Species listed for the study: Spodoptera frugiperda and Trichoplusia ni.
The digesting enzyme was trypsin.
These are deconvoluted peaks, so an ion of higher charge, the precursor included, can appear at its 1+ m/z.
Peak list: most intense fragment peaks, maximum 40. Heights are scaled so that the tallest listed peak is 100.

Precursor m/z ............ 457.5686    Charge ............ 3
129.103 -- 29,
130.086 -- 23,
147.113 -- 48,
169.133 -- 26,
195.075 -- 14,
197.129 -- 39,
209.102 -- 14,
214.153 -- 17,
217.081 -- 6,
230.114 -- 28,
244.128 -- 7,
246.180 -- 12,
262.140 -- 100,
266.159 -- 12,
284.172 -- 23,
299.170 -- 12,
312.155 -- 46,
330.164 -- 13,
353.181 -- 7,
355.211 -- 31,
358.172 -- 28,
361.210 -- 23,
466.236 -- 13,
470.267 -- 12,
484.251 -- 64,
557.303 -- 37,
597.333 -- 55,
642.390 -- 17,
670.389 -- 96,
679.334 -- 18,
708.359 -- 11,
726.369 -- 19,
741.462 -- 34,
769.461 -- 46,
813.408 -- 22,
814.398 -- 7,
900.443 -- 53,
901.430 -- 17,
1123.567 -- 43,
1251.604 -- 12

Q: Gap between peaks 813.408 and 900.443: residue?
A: The gap amounts to 87.035; the matching residue is serine (S) at residue mass 87.032.

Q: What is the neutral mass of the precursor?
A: Taking the proton mass 1.00728 off the m/z and then multiplying by 3 gives 1369.684 Da.

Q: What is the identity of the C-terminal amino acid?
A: K, lysine.

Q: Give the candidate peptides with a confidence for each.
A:
#1 TQQLSSEIEAHK (confident, 99%)

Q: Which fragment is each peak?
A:
  147.113 y1 +K
  284.172 y2 +H
  355.211 y3 +A
  484.251 y4 +E
  597.333 y5 +I
  299.170 y5 2+
  726.369 y6 +E
  813.408 y7 +S
  900.443 y8 +S
  230.114 b2 +TQ
  358.172 b3 +Q
  129.103 y1-H2O
  130.086 y1-NH3
  266.159 y2-H2O
  466.236 y4-H2O
  708.359 y6-H2O
  1123.567 y10-H2O
  209.102 int(AH)
  217.081 int(SE)
  312.155 int(SEI-H2O)
  330.164 int(SEI)

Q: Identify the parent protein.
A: GRIP and coiled-coil domain-containing protein 2-like isoform X1 (LOC113492738, A0A7E5VCZ7, Trichoplusia ni), residues 870 to 881.

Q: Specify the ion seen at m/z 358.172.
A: Peak at m/z 358.172, assigned b3: the first 3 residues (TQQ), charge 1+.

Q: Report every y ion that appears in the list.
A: y1, y2, y3, y4, y5, y6, y7 and y8.